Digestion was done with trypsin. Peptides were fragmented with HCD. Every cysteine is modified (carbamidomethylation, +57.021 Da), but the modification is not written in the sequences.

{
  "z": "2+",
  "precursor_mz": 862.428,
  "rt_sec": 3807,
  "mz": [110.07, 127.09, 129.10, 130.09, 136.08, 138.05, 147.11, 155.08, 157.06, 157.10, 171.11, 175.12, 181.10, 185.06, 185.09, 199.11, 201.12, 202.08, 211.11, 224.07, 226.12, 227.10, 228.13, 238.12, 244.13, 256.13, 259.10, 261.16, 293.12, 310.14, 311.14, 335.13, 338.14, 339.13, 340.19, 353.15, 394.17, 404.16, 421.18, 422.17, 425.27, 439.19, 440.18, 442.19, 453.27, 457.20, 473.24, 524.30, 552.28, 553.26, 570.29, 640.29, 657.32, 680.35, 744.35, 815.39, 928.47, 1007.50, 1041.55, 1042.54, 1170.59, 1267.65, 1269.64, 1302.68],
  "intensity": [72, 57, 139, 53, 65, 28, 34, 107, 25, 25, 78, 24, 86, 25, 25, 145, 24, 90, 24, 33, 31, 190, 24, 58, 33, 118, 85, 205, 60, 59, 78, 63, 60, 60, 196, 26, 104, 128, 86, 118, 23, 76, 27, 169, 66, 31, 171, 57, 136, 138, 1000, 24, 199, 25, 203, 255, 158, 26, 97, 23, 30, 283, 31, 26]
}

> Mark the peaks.
mz,ion
127.09,internal GP-28
129.10,y1-18
130.09,y1-17
147.11,y1
155.08,internal GP
157.10,internal SP-28
171.11,internal PT-28
181.10,internal PT-18
185.06,b2-17
185.09,internal SP
199.11,internal PT
202.08,b2
227.10,internal PE
238.12,internal GPT-18
244.13,y2-17
256.13,internal GPT
259.10,b3
261.16,y2
310.14,internal PPD
338.14,b4-18
339.13,b4-17
340.19,internal PEL
439.19,b5-18
440.18,b5-17
453.27,internal PELL
457.20,b5
473.24,y4
524.30,internal PELLA
552.28,y5-18
553.26,y5-17
570.29,y5
640.29,y6-17
657.32,y6
744.35,y7
815.39,y8
928.47,y9
1041.55,y10
1170.59,y11
1267.65,y12

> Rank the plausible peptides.
SNGPTPELLASSPPDNK
Estimated confidence: very strong

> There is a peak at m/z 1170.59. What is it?
The peak at m/z 1170.59 is assigned to y11, which represents the last 11 residues (ELLASSPPDNK), charge 1+.